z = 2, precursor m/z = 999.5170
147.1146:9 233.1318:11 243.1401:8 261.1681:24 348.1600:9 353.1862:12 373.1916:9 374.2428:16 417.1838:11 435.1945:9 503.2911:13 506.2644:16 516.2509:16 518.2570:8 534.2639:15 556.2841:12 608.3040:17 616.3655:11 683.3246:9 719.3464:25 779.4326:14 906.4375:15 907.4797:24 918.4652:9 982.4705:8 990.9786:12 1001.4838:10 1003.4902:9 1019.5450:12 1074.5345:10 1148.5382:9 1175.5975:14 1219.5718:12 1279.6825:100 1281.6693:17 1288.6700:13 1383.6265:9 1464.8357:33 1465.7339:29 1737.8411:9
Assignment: YPSSVGQPFQGAYLEINK
Estimated probability: 99%
PTMs: none; Mass error: +15.0 ppm; Cleavages seen: 12 of 17; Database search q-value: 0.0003; Protein match: Unconventional myosin-Ib (MYO1B, O43795); Measured neutral mass: 1997.019 Da; Termini: one end was not made by the enzyme
Explained peaks:
| m/z | ion |
|---|---|
| 1279.6825 | y11 |
| 719.3464 | b7 |
| 907.4797 | y8 |
| 506.2644 | a5 |
| 374.2428 | y3 |
| 516.2509 | b5-H2O |
| 534.2639 | b5 |
| 779.4326 | y6 |
| 503.2911 | y4 |
| 1219.5718 | b12 |
| 990.9786 | prec-NH3^2 |
| 417.1838 | b4-H2O |
| 233.1318 | a2 |
| 616.3655 | y5 |
| 147.1146 | y1 |
| 348.1600 | b3 |
| 1148.5382 | b11 |
| 1737.8411 | b16 |
| 373.1916 | internal QPF |
| 435.1945 | b4 |

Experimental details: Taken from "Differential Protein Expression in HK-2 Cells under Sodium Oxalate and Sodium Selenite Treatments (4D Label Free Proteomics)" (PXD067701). The sample comes from Homo sapiens. Recorded for this sample: strain: HK-2; material: cells; treatment: sodium oxalate. Enzyme used for proteolysis: trypsin. Mass spectrometer Q Exactive, fragmentation HCD.